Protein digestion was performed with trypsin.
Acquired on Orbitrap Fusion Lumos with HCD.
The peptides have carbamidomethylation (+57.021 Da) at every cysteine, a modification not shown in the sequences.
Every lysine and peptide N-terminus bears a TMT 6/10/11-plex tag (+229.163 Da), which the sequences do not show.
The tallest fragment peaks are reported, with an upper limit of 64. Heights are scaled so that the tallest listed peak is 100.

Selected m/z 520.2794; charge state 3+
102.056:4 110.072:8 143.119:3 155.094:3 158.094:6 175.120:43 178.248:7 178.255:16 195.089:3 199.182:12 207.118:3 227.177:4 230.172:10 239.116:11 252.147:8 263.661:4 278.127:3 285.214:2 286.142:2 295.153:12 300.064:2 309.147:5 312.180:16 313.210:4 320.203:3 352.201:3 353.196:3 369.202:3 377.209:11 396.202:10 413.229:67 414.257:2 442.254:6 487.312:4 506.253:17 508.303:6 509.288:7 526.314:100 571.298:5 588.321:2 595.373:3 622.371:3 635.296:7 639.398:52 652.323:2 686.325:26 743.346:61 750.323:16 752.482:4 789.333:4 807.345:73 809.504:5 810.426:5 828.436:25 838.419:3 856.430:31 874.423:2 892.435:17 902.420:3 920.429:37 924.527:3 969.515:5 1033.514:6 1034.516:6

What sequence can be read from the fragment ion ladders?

The precursor sits at m/z 520.2794 with charge 3+, so the neutral mass is 1557.816 Da.

y ions read from the C-terminal end; the starting point is water plus a proton (19.018):
y1 175.120: +156.102 = R
y2 312.180: +137.060 = H
y3 413.229: +101.049 = T
y4 526.314: +113.085 = L/I
y5 639.398: +113.084 = L/I
y6 752.482: +113.084 = L/I
y7 809.504: +57.022 = G
y8 924.527: +115.023 = D
Taking the last y ion from MH+ leaves 634.30 = a stretch of undetermined residues

The b series is read from the N-terminus and starts from a proton (1.007):
b1 377.209: +376.202 = M(+15.99) with the terminal +229.16
b2 506.253: +129.044 = E
b3 635.296: +129.043 = E
b4 750.323: +115.027 = D
b5 807.345: +57.022 = G
b6 920.429: +113.084 = L/I
b7 1033.514: +113.085 = L/I

The matching sequence is M[+15.9949]EEDGLIITHR, which has a calculated mass of 1557.802 Da. The mass differences alone cannot distinguish L from I.

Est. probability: 99%
Annotation: y1 at 175.120, y2 at 312.180, y3 at 413.229, y3²⁺ at 207.118, y4 at 526.314, y4²⁺ at 263.661, y5 at 639.398, y5²⁺ at 320.203, y6 at 752.482, y7 at 809.504, y8 at 924.527, b1 at 377.209, b2 at 506.253, b3 at 635.296, b4 at 750.323, b5 at 807.345, b6 at 920.429, b7 at 1033.514, y1-NH3 at 158.094, y2-NH3 at 295.153, y3-NH3 at 396.202, y4-H2O at 508.303, y4-NH3 at 509.288, y5-NH3 at 622.371, b2-CH4SO at 442.254, b3-CH4SO at 571.298, b4-CH4SO at 686.325, b5-CH4SO at 743.346, b5-H2O at 789.333, b6-CH4SO at 856.430, b6-H2O at 902.420, b7-CH4SO at 969.515, a6 at 892.435, int LI-CO at 199.182, int LI at 227.177, int TH at 239.116, int DGL at 286.142, int ITH at 352.201, immonium E at 102.056, immonium H at 110.072, whole tag at 230.172, b7+i at 1034.516